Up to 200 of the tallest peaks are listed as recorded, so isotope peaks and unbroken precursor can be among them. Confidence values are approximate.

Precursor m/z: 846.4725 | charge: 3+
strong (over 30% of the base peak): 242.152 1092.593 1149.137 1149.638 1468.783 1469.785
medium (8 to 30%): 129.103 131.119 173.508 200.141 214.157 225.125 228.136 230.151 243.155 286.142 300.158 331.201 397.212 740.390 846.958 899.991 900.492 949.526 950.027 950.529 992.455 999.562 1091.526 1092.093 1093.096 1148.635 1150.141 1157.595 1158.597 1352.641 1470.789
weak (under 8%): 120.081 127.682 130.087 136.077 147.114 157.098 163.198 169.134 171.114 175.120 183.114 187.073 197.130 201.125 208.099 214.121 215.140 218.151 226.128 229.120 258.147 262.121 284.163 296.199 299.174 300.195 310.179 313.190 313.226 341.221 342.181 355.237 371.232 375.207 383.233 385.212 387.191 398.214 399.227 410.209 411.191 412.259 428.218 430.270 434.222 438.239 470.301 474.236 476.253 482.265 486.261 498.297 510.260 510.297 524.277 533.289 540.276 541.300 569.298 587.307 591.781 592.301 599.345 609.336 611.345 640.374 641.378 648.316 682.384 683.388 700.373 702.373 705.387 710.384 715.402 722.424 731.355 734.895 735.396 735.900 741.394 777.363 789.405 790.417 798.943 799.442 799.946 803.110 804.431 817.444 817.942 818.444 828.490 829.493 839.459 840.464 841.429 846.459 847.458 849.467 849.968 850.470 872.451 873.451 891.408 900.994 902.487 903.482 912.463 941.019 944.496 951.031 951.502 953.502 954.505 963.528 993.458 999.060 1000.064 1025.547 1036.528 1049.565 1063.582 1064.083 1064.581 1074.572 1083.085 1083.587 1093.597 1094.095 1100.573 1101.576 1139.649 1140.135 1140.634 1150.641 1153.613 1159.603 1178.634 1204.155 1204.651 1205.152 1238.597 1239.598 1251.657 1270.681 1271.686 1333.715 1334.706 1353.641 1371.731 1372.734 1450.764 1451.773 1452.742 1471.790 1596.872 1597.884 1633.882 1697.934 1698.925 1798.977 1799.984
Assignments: 147.11: y(1) +K | 310.18: y(2) +Y | 397.21: y(3) +S | 510.30: y(4) +L | 611.35: y(5) +T | 740.39: y(6) +E | 839.46: y(7) +V | 953.50: y(8) +N | 1100.57: y(9) +F | 1157.60: y(10) +G | 1270.68: y(11) +I | 1371.73: y(12) +T | 1468.78: y(13) +P | 734.90: y(13)^2 | 1596.87: y(14) +K | 798.94: y(14)^2 | 1697.93: y(15) +T | 849.47: y(15)^2 | 1798.98: y(16) +T | 899.99: y(16)^2 | 949.53: y(17)^2 +V | 999.06: y(18)^2 +V | 1063.58: y(19)^2 +E | 1092.09: y(20)^2 +G | 1148.64: y(21)^2 +I | 242.15: b(2) +LQ | 355.24: b(3) +I | 412.26: b(4) +G | 541.30: b(5) +E | 640.37: b(6) +V | 129.10: y(1)-H2O | 130.09: y(1)-NH3 | 1450.76: y(13)-H2O | 941.02: y(17)-NH3^2 | 1083.09: y(20)-H2O^2 | 1083.59: y(20)-NH3^2 | 1204.16: y(22)-NH3^2 | 225.13: b(2)-NH3 | 524.28: b(5)-NH3 | 214.16: a(2) | 171.11: int IG | 183.11: int VT-H2O | 187.07: int GE | 197.13: int TI-H2O | 201.13: int VT | 214.12: int NV | 215.14: int TI | 229.12: int EV | 230.15: int TK | 262.12: int FN | 286.14: int GEV | 299.17: int QIG | 300.16: int IGE | 300.20: int VVT | 313.19: int TTK-H2O | 331.20: int TTK | 385.21: int GEVV | 399.23: int IGEV | 428.22: int QIGE | 430.27: int VTTK | 120.08: imm F | 136.08: imm Y | 226.13: b(2)-NH3 13C | 243.16: b(2) 13C | 398.21: y(3) 13C | 641.38: b(6) 13C | 735.40: y(13)^2 13C | 735.90: y(13)^2 13C2 | 741.39: y(6) 13C | 799.44: y(14)^2 13C | 799.95: y(14)^2 13C2 | 840.46: y(7) 13C | 849.97: y(15)^2 13C | 850.47: y(15)^2 13C2 | 900.49: y(16)^2 13C | 900.99: y(16)^2 13C2 | 950.03: y(17)^2 13C | 950.53: y(17)^2 13C2 | 951.03: y(17)^2 13C3 | 954.51: y(8) 13C | 999.56: y(18)^2 13C | 1000.06: y(18)^2 13C2 | 1092.59: y(20)^2 13C | 1093.10: y(20)^2 13C2 | 1093.60: y(20)^2 13C3 | 1101.58: y(9) 13C | 1149.14: y(21)^2 13C | 1149.64: y(21)^2 13C2 | 1150.14: y(21)^2 13C3 | 1158.60: y(10) 13C | 1159.60: y(10) 13C2 | 1271.69: y(11) 13C | 1372.73: y(12) 13C | 1451.77: y(13)-H2O 13C | 1469.79: y(13) 13C | 1470.79: y(13) 13C2 | 1471.79: y(13) 13C3 | 1597.88: y(14) 13C | 1698.93: y(15) 13C | 1799.98: y(16) 13C
Candidate: LQIGEVVTTKPTIGFNVETLSYK (confidence 99%)
Mods: none; Monoisotopic mass: 2536.3789 Da; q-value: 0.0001; Taxon: Saccharomyces cerevisiae

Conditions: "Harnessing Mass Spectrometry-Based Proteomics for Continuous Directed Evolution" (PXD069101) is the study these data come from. organism=Saccharomyces cerevisiae. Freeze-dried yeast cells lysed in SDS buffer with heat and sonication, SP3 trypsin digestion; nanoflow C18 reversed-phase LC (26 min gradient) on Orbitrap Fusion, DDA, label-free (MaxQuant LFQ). Conditions of this sample: method: nano C18 LC, Orbitrap Fusion DDA, label-free. Protease: trypsin. The peptide ions were fragmented by HCD.